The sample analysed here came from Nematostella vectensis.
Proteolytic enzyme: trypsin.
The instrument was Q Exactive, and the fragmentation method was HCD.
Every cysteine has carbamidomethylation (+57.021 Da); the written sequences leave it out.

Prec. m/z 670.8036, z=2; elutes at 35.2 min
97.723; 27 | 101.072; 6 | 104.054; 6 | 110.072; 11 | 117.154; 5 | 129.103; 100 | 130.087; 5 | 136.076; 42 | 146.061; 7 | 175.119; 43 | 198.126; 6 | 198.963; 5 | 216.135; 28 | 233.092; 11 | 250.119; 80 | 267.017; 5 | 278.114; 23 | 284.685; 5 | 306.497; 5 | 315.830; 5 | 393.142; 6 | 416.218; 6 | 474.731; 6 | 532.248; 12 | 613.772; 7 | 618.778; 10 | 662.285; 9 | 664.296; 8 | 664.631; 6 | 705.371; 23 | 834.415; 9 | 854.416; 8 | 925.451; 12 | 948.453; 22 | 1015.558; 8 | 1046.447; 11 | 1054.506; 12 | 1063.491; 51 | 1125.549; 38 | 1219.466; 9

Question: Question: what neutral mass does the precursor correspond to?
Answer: 1339.593 Da, i.e. (m/z − 1.00728) × 2.

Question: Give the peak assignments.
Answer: [(175.119, "y1 +R"), (705.371, "y5"), (834.415, "y6 +E"), (948.453, "y7 +N"), (474.731, "y7++"), (1063.491, "y8 +D"), (532.248, "y8++"), (613.772, "y9++ +Y"), (278.114, "b2 +NY"), (393.142, "b3 +D"), (1046.447, "y8-NH3"), (250.119, "a2"), (662.285, "prec-NH3++"), (136.076, "imm(Y)")]

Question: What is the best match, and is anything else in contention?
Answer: NYDNECELKR
Confidence: 99%